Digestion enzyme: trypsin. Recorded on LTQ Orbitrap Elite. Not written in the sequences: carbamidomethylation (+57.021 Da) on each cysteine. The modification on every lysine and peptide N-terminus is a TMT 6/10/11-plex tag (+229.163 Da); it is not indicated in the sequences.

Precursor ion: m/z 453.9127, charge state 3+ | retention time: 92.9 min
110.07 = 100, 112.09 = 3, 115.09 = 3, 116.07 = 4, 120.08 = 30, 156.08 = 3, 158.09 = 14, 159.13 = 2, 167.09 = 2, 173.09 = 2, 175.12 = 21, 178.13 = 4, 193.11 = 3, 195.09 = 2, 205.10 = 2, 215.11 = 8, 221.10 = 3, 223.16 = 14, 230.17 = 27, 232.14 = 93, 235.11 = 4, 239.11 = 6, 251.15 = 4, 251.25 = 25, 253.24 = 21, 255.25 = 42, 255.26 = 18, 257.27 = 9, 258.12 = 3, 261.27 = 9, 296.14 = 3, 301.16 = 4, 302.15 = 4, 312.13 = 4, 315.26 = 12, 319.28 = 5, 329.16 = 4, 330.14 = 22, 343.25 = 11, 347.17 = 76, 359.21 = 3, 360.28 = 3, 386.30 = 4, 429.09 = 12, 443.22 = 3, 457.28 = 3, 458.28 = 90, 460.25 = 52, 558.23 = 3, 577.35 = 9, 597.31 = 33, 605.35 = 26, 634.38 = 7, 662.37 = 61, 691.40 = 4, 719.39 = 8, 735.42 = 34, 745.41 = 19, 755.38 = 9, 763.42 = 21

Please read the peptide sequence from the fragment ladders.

Neutral mass 1358.716 Da (precursor m/z 453.9127, 3+).

y ions read from the C-terminal end; the starting point is water plus a proton (19.018):
y1 175.12: +156.10 = R
y2 232.14: +57.02 = G
y3 347.17: +115.03 = a gap consistent with D
y4 460.25: +113.08 = L/I
y5 597.31: +137.06 = H
y7 755.38: +158.07 = a gap that may be A + S, or G + T (this step gives no order)
What remains between the final y ion and the whole peptide (MH+)? 604.34 = an unread stretch

Take a proton (1.007) as the start and read the b series from the N-terminus:
b1 343.25: +342.24 = L/I with the terminal +229.16
b2 458.28: +115.03 = D
b3 605.35: +147.07 = F
b4 662.37: +57.02 = G
b5 763.42: +101.05 = T

Result: LDFGTHL<115.03>GR, incomplete where a mass is shown. Read L as L or I.

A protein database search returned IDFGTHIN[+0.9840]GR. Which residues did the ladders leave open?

- N[+0.9840]: calculated 115.027, observed 115.03
The whole peptide comes to 1358.715 Da, against 1358.716 measured.

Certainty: secure, 99%
Interpreted peaks: 175.12 [y1] | 232.14 [y2] | 347.17 [y3] | 460.25 [y4] | 597.31 [y5] | 755.38 [y7] | 343.25 [b1] | 458.28 [b2] | 605.35 [b3] | 662.37 [b4] | 763.42 [b5] | 158.09 [y1-17] | 215.11 [y2-17] | 329.16 [y3-18] | 330.14 [y3-17] | 443.22 [y4-17] | 745.41 [b5-18] | 315.26 [a1] | 577.35 [a3] | 634.38 [a4] | 735.42 [a5] | 205.10 [int. FG] | 221.10 [int. TH-18] | 223.16 [int. HI-28] | 239.11 [int. TH] | 251.15 [int. HI] | 296.14 [int. GTH] | 110.07 [imm H] | 112.09 [imm R-17] | 120.08 [imm F] | 230.17 [intact tag]